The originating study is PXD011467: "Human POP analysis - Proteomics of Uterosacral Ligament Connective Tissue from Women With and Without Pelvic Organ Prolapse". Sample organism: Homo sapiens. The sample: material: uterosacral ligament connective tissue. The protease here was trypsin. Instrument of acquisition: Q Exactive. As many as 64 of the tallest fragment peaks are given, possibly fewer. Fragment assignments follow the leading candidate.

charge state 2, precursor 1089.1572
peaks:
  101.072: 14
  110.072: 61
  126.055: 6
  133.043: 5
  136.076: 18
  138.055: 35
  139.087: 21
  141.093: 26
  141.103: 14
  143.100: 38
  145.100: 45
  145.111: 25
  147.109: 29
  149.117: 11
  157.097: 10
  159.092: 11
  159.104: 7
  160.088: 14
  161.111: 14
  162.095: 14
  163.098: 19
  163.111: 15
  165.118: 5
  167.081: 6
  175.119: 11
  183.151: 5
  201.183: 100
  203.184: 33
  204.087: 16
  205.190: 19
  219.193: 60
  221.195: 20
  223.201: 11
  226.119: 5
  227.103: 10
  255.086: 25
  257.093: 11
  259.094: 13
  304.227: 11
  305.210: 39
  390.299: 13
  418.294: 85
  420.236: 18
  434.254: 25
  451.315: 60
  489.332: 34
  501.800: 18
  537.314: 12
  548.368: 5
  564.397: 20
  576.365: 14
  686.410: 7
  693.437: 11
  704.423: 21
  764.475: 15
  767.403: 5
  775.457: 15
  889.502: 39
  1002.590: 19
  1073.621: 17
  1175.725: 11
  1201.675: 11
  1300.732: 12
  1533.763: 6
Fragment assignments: 101.072 -> imm Q, 305.210 -> cleaved tag, 390.299 -> a1, 418.294 -> b1, 451.315 -> y1, 489.332 -> b2, 548.368 -> a3, 564.397 -> y2, 576.365 -> b3, 686.410 -> b4-H2O, 693.437 -> y3, 704.423 -> b4, 764.475 -> y4, 775.457 -> b5, 889.502 -> b6, 1002.590 -> b7, 1073.621 -> b8, 1175.725 -> y8, 1201.675 -> b9, 1300.732 -> b10
Candidate: (itraq8)-LASQANIAQVLAELK(itraq8)
Chance of being right: 99%
Modifications: an iTRAQ 8-plex tag on the N-terminus and an iTRAQ 8-plex tag on K15 | Error: -1.9 ppm | Intensity explained: 34% | Bond coverage: 14 of 14 | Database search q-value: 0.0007 | Precursor neutral mass: 2176.300 Da | Order taken from the database: none